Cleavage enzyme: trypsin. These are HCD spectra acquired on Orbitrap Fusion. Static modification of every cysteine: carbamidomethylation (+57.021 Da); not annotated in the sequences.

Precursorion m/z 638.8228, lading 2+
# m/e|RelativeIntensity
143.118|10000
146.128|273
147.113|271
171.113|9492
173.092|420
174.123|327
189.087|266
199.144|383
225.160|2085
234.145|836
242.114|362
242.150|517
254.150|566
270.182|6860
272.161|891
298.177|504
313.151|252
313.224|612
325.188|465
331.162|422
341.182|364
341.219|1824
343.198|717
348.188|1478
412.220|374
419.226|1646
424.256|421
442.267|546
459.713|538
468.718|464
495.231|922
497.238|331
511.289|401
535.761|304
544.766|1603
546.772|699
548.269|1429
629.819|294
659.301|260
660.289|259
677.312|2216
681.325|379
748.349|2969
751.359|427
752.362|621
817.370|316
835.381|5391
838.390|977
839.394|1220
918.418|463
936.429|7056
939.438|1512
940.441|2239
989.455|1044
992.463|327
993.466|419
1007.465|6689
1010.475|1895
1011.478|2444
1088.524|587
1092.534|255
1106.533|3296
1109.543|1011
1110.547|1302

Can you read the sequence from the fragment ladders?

Neutral precursor mass: 1275.631 Da, from m/z 638.8228 at charge 2+.

We read the y series from the C-terminus, starting from water plus a proton (19.018):
y1 147.113: +128.095 = K
y2 234.145: +87.032 = S
y3 348.188: +114.043 = N
y4 419.226: +71.038 = A
y5 548.269: +129.043 = E
y6 677.312: +129.043 = E
y7 748.349: +71.037 = A
y8 835.381: +87.032 = S
y9 936.429: +101.048 = T
y10 1007.465: +71.036 = A
y11 1106.533: +99.068 = V
What remains between the final y ion and the whole peptide (MH+)? 170.11 = perhaps A + V, or G + L/I (order unknown)

Series: b; read from: N-terminus; start: a proton (1.007):
b2 171.113: +170.106 = perhaps A + V, or G + L/I (order unknown)
b3 270.182: +99.069 = V
b4 341.219: +71.037 = A
b5 442.267: +101.048 = T

These singly charged ions give only part of the sequence: [170.106 Da]VATSAEEANSK.

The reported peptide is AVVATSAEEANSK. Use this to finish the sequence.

The gap of 170.106 is AV, calculated 170.106.
Peptide mass: 1275.631 Da (calculated).

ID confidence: 99%
Peak labels: y1+ 147.113; y2+ 234.145; y3+ 348.188; y4+ 419.226; y5+ 548.269; y6+ 677.312; y7+ 748.349; y8+ 835.381; y9+ 936.429; y9++ 468.718; y10+ 1007.465; y11+ 1106.533; b2+ 171.113; b3+ 270.182; b4+ 341.219; b5+ 442.267; y3-NH3+ 331.162; y6-H2O+ 659.301; y6-NH3+ 660.289; y8-H2O+ 817.370; y9-H2O+ 918.418; y9-H2O++ 459.713; y10-H2O+ 989.455; y10-H2O++ 495.231; y11-H2O+ 1088.524; y11-H2O++ 544.766; b5-H2O+ 424.256; b6-H2O+ 511.289; a2+ 143.118; a4+ 313.224; precursor-H2O++ 629.819; internal AT 173.092; internal TS 189.087; internal VV 199.144; internal VAT-H2O 254.150; internal VAT 272.161